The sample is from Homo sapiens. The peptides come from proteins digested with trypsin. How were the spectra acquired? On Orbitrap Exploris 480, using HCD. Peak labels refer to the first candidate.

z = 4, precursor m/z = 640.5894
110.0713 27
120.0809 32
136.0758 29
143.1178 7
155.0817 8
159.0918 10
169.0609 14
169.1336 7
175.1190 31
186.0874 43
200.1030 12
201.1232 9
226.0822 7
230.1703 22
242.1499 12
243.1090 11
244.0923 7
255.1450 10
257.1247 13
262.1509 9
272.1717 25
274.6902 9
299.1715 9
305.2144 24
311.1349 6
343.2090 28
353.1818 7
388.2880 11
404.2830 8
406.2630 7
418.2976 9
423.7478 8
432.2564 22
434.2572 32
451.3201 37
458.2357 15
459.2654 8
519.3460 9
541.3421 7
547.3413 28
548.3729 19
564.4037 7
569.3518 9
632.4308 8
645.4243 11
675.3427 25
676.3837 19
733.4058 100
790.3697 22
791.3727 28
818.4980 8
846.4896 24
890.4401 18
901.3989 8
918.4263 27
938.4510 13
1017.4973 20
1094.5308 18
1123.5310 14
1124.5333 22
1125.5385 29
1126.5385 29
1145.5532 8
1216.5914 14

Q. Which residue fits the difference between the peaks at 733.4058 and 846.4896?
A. A residue mass of 113.0841, that of leucine or isoleucine (L/I), matches the observed gap of 113.0838.

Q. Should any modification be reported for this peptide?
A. Yes, it bears a TMTpro tag on the N-terminus.

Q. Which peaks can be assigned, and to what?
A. 175.1190 -> y1, 242.1499 -> int(GLA), 257.1247 -> int(AGQ), 262.1509 -> y2, 299.1715 -> int(GQL), 305.2144 -> whole tag, 406.2630 -> a1, 432.2564 -> y4, 434.2572 -> b1, 519.3460 -> a2, 547.3413 -> b2, 675.3427 -> y6, 676.3837 -> b3, 733.4058 -> b4, 790.3697 -> y7, 818.4980 -> a5, 846.4896 -> b5, 901.3989 -> y8-NH3, 918.4263 -> y8, 1017.4973 -> y9, 1145.5532 -> y10, 1216.5914 -> y11

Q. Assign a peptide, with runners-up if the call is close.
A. [TMTpro]-ELEGLAGQLQAQVQDNEGLSR
Assignment confidence: 99%
Competing matches: none

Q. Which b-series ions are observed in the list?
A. b1, b2, b3, b4 and b5.

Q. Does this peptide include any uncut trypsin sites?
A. No.

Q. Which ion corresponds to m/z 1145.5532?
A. m/z: 1145.5532 | Ion: y10 | Description: the last 10 residues (QVQDNEGLSR), charge 1+